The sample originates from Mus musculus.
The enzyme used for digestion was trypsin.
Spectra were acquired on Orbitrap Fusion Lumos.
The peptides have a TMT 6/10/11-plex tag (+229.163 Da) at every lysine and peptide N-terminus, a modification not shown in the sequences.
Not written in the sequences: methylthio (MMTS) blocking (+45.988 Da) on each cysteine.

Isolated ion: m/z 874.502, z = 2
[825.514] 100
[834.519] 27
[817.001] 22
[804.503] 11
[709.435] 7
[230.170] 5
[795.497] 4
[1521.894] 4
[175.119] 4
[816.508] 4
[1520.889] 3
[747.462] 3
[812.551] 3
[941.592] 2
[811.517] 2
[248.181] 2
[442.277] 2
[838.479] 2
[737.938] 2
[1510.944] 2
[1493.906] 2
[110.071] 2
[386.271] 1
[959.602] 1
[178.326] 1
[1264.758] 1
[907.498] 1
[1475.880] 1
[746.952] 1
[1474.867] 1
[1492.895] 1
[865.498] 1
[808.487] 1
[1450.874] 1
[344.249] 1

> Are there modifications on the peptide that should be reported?
Yes, the peptide carries phosphorylation on S3.

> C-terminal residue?
It is arginine (R).

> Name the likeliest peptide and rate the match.
RKS(ph)EPAVGPLR
Probability correct: 99%
Other candidates: n/a

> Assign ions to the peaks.
175.119 -> y1 | 442.277 -> y4 | 709.435 -> y7 | 838.479 -> y8 | 386.271 -> b1 | 907.498 -> y9-H3PO4 | 1264.758 -> y10-H3PO4 | 812.551 -> b3-H3PO4 | 941.592 -> b4-H3PO4 | 825.514 -> precursor-H3PO4^2 | 865.498 -> precursor-H2O^2 | 230.170 -> cleaved tag

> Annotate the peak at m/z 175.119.
m/z 175.119 corresponds to y1, i.e. the last residue (R), charge 1+.

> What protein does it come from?
Sorbin and SH3 domain-containing protein 2 (Sorbs2, Q3UTJ2), residues 337 to 347.